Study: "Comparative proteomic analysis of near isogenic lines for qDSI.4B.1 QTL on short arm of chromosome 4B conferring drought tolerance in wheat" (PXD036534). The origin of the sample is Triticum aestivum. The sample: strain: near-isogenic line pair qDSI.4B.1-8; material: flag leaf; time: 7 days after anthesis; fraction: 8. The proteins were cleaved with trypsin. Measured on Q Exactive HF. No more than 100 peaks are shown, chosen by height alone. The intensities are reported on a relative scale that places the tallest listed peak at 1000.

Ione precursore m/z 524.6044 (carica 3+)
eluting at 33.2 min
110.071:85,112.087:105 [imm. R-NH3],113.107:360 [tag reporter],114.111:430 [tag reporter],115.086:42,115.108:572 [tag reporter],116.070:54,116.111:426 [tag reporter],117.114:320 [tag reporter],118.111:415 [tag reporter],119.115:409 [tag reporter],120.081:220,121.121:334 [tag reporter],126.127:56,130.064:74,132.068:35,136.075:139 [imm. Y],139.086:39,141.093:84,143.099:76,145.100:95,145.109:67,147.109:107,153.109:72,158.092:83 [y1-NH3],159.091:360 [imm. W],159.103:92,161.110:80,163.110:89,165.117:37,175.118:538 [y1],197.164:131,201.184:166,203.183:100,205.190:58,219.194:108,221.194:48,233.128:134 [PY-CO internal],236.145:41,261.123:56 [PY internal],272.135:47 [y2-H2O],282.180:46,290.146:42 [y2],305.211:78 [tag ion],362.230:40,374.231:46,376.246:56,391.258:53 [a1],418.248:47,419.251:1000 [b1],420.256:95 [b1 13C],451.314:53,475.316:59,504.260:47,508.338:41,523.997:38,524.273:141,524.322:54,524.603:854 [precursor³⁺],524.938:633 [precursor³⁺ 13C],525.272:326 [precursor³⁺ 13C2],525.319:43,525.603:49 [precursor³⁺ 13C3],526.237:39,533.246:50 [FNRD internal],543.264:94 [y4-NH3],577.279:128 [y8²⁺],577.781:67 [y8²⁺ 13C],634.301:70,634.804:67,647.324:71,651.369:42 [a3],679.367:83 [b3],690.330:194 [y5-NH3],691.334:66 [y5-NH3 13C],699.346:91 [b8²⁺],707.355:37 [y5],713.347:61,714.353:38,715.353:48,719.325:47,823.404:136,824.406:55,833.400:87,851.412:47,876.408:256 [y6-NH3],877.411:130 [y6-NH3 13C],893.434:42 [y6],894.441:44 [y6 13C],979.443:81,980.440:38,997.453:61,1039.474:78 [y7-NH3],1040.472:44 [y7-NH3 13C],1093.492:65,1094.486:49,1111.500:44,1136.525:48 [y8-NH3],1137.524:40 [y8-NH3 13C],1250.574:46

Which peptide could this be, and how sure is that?
(+304.21)-NPYWFNRDR, 0.99

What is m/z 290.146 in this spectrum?
Peak at m/z 290.146, assigned y2: the last 2 residues (DR), charge 1+.